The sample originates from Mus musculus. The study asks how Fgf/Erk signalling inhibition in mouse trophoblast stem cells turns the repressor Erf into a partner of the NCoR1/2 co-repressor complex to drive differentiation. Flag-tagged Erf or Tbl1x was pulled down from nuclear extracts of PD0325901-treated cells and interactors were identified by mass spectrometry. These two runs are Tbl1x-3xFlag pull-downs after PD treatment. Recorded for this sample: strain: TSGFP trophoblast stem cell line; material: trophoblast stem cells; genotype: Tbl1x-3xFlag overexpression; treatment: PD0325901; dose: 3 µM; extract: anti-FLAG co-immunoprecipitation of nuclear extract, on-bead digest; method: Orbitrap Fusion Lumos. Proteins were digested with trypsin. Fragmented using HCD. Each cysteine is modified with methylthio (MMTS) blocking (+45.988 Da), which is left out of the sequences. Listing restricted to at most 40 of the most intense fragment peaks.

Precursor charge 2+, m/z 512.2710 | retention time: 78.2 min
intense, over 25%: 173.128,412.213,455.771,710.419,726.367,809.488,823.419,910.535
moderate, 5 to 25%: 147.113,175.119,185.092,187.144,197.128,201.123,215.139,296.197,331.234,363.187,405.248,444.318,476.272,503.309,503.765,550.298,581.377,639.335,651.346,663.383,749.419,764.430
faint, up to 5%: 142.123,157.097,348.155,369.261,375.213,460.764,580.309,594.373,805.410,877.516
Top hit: SIPSYLSEK
Probability: 0.99
Mods: none; Formula: C46H74N10O16; Monoisotopic mass: 1022.5284 Da; Mass error: -1.0 ppm; Share of listed intensity explained: 50%; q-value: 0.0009; Protein's organism: Mus musculus
Peak labels: 147.113 is y1; 157.097 is internal PS-CO; 173.128 is a2; 185.092 is internal PS; 201.123 is b2; 348.155 is internal PSY; 363.187 is y3; 412.213 is y7^2; 476.272 is y4; 639.335 is y5; 726.367 is y6; 805.410 is y7-H2O; 823.419 is y7